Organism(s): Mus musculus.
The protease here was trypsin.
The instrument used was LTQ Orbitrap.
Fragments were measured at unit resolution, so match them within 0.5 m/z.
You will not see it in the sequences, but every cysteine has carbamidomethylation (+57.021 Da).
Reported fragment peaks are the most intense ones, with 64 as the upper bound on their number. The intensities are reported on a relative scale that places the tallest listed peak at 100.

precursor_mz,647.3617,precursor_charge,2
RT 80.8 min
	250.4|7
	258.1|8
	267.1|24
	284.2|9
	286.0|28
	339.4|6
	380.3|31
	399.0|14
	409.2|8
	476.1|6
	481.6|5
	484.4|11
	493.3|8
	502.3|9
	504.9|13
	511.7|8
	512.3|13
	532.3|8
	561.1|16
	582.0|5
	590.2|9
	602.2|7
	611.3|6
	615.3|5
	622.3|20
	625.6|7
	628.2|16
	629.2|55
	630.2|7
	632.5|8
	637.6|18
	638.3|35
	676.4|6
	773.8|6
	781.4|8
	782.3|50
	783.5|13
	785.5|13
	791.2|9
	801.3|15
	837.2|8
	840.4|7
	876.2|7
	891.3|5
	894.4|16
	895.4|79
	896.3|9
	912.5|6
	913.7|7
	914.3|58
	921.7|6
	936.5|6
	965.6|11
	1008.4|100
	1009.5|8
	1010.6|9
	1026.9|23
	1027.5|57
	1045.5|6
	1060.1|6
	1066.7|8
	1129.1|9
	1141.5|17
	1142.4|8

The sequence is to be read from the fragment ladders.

Precursor (2+) at m/z 647.3617: neutral mass 1292.709 Da.

y ions read from the C-terminal end; the starting point is water plus a proton (19.018):
y2 267.1: +248.1 = possibly F + T, or M(+15.99) + T (order not shown)
y3 380.3: +113.2 = L/I
y4 493.3: +113.0 = L/I
y5 622.3: +129.0 = E
y6 782.3: +160.0 = C(+57.02)
y7 895.4: +113.1 = L/I
y8 1008.4: +113.0 = L/I
Mass difference, last y ion to MH+: 285.3 = possibly E + R, or V + W (order not shown)

b ladder from the N-terminus, baseline proton = 1.007:
b? 286.0: +285.0 = possibly E + R, or V + W (order not shown)
b? 399.0: +113.0 = L/I
b? 512.3: +113.3 = L/I
b? 801.3: +289.0 = possibly C(+57.02) + E (order not shown)
b? 914.3: +113.0 = L/I
b? 1027.5: +113.2 = L/I
b? 1141.5: +114.0 = N
MH+ less water exceeds the last b ion by 134.2, corresponding to an unresolved gap

Combined: (285.0 Da)LLCELLN(134.2 Da). These steps give only the mass of each gap. I and L are not distinguished.

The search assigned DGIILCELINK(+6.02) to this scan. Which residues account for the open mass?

DGI accounts for the 285.0 gap (calc. 285.132).
K(+6.02) accounts for the 134.2 gap (calc. 134.115).
Peptide mass: 1292.711 Da (calculated).

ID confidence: firm, 99%
Ion assignments:
258.1	a3
267.1	y2
286.0	b3
380.3	y3
399.0	b4
493.3	y4
504.9	y8++
512.3	b5
590.2	y10++
622.3	y5
638.3	p-H2O++
782.3	y6
783.5	y6 M+1
801.3	b7
895.4	y7
896.3	y7 M+1
914.3	b8
1008.4	y8
1027.5	b9
1141.5	b10
1142.4	b10 M+1